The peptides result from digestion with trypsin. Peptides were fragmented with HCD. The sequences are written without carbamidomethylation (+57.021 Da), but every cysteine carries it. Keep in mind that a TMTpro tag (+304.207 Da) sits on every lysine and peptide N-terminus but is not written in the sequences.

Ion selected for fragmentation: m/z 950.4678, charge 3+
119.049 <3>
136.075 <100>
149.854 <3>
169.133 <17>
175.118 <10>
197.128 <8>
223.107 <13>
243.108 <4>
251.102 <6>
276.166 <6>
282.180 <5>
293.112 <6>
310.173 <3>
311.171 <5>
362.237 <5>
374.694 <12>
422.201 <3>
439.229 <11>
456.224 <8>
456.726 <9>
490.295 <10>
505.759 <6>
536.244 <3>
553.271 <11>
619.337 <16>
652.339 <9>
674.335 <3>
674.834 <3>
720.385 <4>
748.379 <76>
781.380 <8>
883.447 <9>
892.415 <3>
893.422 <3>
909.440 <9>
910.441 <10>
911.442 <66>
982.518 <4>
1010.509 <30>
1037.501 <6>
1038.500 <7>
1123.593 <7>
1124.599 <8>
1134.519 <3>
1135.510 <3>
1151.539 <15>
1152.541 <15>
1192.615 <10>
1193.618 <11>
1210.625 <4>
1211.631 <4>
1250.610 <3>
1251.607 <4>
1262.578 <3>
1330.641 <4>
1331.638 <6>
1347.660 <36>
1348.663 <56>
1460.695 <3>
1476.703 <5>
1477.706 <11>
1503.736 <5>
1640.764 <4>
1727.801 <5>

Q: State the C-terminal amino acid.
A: The residue is arginine (R).

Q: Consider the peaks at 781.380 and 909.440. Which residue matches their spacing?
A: Here the gap is 128.060, a match for glutamine (Q) with its residue mass of 128.059.

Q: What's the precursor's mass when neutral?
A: Applying (m/z − 1.00728) × 3 yields 2848.382 Da.

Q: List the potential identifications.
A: GQEEYVLSYEPVNQQEVNYTR
Assignment confidence: 99%

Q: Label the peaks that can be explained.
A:
- imm(Y), 136.075
- b4, 748.379
- b5, 911.442
- y11 13C, 1348.663
- y11, 1347.660
- b6, 1010.509
- PV-CO internal, 169.133
- b3, 619.337
- y9 13C, 1152.541
- y9, 1151.539
- SY-CO internal, 223.107
- b8-H2O 13C, 1193.618
- y4, 553.271
- y3, 439.229
- b8-H2O, 1192.615
- y7 13C, 910.441
- y1, 175.118
- b2, 490.295
- y7, 909.440
- y5, 652.339
- a5, 883.447
- b7 13C, 1124.599
- y6, 781.380
- PV internal, 197.128
- b7, 1123.593
- y8 13C, 1038.500
- EY internal, 293.112
- y2, 276.166
- SY internal, 251.102
- y8, 1037.501
- PVN internal, 311.171
- y12, 1476.703
- b1, 362.237
- a6, 982.518
- b8 13C, 1211.631
- a4, 720.385
- y10 13C, 1251.607
- b8, 1210.625
- NQ internal, 243.108
- y11-NH3, 1330.641
- y10, 1250.610
- b5-H2O, 893.422
- y11 2+ 13C, 674.834
- y3-NH3, 422.201
- y9-NH3, 1134.519
- y4-NH3, 536.244
- y7-NH3, 892.415
- y11 2+, 674.335

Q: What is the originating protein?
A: Disks large homolog 1 (DLG1, Q12959), residues 695 to 715.

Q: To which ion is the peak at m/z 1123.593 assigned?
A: The ion b7 gives the peak at m/z 1123.593; it corresponds to the first 7 residues (GQEEYVL), charge 1+.

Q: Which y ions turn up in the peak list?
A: y1, y2, y3, y4, y5, y6, y7, y8, y9, y10, y11 and y12.

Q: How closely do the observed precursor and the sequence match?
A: The deviation from the calculated m/z of 950.4686 is -0.9 ppm.